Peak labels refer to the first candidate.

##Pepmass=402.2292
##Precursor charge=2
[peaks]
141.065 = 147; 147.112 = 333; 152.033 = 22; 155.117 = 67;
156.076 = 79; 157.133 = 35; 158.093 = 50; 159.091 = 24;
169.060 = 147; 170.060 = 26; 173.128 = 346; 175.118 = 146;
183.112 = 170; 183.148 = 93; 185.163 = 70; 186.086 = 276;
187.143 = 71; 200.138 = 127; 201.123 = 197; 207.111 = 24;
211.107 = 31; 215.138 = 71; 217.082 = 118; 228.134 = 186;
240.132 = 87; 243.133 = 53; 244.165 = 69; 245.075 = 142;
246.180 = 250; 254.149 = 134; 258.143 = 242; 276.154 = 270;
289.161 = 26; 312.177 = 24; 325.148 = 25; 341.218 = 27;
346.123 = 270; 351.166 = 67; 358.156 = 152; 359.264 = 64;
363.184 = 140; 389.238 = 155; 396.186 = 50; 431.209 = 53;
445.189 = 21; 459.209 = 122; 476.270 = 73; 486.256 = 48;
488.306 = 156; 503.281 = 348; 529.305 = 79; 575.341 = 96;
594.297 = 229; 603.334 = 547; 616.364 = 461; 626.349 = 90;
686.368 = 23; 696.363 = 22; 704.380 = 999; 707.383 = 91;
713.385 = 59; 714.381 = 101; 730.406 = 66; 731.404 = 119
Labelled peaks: y6 = 704.380, y5 = 603.334, a2 = 173.128, y1 = 147.112, internal-TDE = 346.123, y2 = 246.180, b2 = 201.123, b2-H2O = 183.112, y4 = 488.306, internal-DEI = 358.156, internal-TDEI = 459.209, y3 = 359.264, y6-H2O = 686.368, b4 = 445.189
Sequence: VTDEIVK
Confidence: very high, 98%
Precursor error: +0.3 ppm
Protein's organism: Homo sapiens
Precursor neutral mass: 802.444 Da
Peptide ends: one end was not made by the enzyme

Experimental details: The analysed material came from Homo sapiens. Conditions of this sample: strain: HCT116; material: cells; treatment: doxorubicin and biotin; dose: doxorubicin 1 µM; biotin 50 µM; time: 24 h; medium: McCoy's 5A with dialyzed FBS; extract: streptavidin enrichment of biotinylated proteins. Proteins were cut into peptides with trypsin. Mass spectrometer used: Q Exactive. Charge deconvolution was applied to those fragments whose charge was readable.